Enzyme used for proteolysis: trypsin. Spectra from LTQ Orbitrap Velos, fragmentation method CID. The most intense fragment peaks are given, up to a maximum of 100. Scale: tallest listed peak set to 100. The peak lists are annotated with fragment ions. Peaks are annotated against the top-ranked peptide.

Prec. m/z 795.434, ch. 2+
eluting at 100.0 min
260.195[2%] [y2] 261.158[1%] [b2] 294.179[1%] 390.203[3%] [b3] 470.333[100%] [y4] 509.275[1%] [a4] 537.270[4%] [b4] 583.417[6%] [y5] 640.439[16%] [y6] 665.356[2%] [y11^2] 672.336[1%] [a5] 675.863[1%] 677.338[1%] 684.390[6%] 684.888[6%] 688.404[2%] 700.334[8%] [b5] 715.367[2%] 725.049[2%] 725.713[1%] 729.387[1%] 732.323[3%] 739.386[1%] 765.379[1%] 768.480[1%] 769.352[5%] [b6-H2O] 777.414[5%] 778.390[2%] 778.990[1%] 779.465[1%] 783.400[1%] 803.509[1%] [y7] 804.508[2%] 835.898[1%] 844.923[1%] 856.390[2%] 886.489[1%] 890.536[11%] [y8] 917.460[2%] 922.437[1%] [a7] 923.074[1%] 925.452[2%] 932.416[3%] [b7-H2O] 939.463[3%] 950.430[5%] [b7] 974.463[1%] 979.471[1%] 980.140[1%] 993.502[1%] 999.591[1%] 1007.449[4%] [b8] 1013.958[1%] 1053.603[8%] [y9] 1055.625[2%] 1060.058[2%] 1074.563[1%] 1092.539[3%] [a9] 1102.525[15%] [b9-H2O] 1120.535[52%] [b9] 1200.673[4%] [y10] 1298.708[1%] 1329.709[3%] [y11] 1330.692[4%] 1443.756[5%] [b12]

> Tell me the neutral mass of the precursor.
It comes to 1588.853 Da, via (m/z − 1.00728) × 2.

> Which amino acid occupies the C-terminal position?
The residue is lysine (K).

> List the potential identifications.
LFEFYSYGIPIIK, 99%

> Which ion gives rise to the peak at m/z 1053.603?
m/z 1053.603 corresponds to y9, i.e. the last 9 residues (YSYGIPIIK), charge 1+.

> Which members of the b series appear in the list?
b2, b3, b4, b5, b7, b8, b9 and b12.